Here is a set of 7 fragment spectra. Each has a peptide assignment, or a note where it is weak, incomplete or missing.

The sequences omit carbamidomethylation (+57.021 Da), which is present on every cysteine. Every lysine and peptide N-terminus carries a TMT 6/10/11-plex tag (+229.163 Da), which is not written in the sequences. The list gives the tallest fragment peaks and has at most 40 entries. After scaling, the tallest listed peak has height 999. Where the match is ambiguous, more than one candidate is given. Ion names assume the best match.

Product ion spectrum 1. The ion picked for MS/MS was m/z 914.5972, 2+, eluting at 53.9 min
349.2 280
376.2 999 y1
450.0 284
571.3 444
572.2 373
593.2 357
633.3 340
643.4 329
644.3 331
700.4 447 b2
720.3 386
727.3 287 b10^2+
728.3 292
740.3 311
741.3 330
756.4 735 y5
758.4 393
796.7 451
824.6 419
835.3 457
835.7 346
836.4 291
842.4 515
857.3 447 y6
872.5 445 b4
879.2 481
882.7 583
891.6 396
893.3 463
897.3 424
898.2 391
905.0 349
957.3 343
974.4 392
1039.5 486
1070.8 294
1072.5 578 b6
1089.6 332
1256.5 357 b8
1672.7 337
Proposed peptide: LKATVTPSPVK (prob. 98%)
Molecular formula: C76[13C]12H153N16[15N]3O21
Theoretical neutral mass: 1827.1802 Da
Intensity explained: 26%
Backbone bonds with an ion: 6 of 10

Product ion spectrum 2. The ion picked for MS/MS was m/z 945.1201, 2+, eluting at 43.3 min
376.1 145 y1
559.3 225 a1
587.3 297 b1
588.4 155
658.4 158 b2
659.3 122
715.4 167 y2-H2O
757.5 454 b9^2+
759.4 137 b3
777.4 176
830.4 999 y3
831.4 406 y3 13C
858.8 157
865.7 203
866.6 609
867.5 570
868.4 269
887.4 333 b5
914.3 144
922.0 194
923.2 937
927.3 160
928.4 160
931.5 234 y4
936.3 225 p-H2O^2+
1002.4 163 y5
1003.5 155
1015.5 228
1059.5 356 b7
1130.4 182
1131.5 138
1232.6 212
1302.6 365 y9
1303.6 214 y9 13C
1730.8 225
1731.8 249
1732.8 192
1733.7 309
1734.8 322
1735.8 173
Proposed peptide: KATGAATPKK (prob. 99%)
Molecular formula: C74[13C]16H157N17[15N]4O21
Theoretical neutral mass: 1888.2281 Da
Intensity explained: 44%
Backbone bonds with an ion: 7 of 9

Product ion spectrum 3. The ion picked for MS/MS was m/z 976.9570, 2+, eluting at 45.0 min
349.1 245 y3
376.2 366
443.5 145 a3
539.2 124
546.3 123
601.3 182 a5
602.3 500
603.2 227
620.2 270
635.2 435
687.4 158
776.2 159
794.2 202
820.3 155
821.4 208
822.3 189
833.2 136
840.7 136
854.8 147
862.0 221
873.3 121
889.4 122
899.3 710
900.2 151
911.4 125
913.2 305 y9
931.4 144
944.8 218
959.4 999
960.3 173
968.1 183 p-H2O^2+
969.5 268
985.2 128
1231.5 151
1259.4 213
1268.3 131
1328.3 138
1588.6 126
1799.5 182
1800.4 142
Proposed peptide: VAAASGHCGAFSGSDSSR (prob. 60%)

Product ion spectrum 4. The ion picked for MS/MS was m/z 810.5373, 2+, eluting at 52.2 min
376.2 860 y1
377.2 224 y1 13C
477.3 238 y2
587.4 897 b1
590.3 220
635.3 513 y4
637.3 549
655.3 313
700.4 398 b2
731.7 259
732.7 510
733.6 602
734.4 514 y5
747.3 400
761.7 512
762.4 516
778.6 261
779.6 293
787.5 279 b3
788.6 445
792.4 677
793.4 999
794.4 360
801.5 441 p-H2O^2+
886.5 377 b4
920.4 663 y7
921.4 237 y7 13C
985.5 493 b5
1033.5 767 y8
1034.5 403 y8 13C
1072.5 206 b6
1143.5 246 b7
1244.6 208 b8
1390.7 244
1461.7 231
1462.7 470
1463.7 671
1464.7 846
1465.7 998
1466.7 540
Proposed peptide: KISVVSATK (prob. 99%)
Molecular formula: C65[13C]12H137N14[15N]3O19
Theoretical neutral mass: 1619.0590 Da
Intensity explained: 42%
Backbone bonds with an ion: 8 of 8

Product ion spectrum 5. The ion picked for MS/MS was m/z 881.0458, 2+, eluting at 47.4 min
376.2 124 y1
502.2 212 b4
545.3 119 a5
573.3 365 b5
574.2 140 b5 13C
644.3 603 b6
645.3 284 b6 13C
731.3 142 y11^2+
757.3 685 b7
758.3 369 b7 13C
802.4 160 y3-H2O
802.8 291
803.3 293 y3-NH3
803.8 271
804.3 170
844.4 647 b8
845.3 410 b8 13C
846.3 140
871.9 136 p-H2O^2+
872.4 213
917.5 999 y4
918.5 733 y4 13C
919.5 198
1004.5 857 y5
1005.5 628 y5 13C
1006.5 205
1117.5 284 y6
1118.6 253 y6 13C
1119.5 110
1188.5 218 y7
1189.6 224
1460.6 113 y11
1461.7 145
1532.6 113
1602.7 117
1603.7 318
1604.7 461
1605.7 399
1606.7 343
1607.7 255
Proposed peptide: AGGSAALSPSKK (prob. 99%)
Molecular formula: C69[13C]12H140N17[15N]3O22
Theoretical neutral mass: 1760.0765 Da
Intensity explained: 69%
Backbone bonds with an ion: 7 of 11

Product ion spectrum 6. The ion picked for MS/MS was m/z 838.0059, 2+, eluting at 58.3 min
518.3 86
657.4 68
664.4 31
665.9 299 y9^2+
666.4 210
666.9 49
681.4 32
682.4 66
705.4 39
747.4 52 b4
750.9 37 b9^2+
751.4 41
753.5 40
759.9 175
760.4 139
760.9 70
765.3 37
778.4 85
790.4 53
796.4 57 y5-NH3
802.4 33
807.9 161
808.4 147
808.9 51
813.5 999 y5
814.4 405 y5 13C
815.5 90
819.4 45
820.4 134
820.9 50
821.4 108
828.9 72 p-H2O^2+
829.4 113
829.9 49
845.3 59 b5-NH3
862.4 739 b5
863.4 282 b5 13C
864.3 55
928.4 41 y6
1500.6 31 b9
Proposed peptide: DVFRDPALKR (prob. 90%)
Molecular formula: C70[13C]8H129N19[15N]2O19
Theoretical neutral mass: 1673.9983 Da
Intensity explained: 58%
Backbone bonds with an ion: 4 of 9

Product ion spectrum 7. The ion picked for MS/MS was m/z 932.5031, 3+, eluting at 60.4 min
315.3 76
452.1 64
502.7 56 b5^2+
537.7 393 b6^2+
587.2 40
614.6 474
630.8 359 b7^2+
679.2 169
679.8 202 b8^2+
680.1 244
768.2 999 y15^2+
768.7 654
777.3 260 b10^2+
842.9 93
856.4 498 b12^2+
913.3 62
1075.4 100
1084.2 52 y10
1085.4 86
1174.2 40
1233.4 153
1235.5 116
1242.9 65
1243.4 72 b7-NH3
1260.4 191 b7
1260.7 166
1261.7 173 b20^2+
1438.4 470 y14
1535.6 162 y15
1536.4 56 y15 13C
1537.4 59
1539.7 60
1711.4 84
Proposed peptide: KISSEAWPPVGTPPSSESEPVR (prob. 90%)
Molecular formula: C119[13C]8H201N29[15N]2O39
Theoretical neutral mass: 2794.4907 Da
Intensity explained: 58%
Backbone bonds with an ion: 7 of 21

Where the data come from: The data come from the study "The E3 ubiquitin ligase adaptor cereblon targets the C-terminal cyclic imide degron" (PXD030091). Species in the dataset: Homo sapiens and Bos taurus. Sample conditions: strain: MM.1S; material: cells. The protease used was trypsin. Tandem mass spectra were obtained on Orbitrap Fusion Lumos by means of CID fragmentation. Fragment tolerance: 0.5 m/z.